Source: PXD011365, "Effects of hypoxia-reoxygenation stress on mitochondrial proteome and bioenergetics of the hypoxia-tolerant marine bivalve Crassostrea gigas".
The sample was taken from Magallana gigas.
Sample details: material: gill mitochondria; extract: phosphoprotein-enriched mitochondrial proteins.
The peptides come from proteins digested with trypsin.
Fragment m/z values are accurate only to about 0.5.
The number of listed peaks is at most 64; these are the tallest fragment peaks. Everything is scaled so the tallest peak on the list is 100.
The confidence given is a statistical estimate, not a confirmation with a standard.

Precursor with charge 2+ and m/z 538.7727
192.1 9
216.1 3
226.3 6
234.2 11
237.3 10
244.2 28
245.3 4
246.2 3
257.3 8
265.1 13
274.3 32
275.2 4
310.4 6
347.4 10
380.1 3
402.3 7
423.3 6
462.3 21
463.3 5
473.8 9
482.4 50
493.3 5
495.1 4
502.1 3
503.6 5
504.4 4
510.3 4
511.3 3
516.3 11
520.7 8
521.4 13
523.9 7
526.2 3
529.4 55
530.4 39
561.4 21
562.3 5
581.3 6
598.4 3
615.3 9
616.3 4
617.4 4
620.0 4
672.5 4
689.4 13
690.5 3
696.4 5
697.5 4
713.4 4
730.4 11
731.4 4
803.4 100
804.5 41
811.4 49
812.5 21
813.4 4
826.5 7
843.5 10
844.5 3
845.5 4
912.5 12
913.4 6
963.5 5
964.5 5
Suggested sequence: LC(+57.02)NQVDISK (prob. 99%)
Modifications: carbamidomethylation on C2 | Monoisotopic mass: 1075.5332 Da | Error: -2.2 ppm | Backbone bonds with an ion: 7 of 8 | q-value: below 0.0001 | Precursor neutral mass: 1075.531 Da | Stretches of unproven order: S8-K9
Peak annotations: 234.2 (y2); 347.4 (y3); 462.3 (y4); 561.4 (y5); 689.4 (y6); 803.4 (y7); 402.3 (y7 2+); 963.5 (y8); 482.4 (y8 2+); 274.3 (b2); 516.3 (b4); 615.3 (b5); 730.4 (b6); 843.5 (b7); 216.1 (y2-H2O); 672.5 (y6-NH3); 598.4 (b5-NH3); 713.4 (b6-NH3); 826.5 (b7-NH3); 912.5 (b8-H2O); 529.4 (parent-H2O 2+); 463.3 (y4 iso1); 562.3 (y5 iso1); 616.3 (b5 iso1); 690.5 (y6 iso1); 731.4 (b6 iso1); 804.5 (y7 iso1); 844.5 (b7 iso1)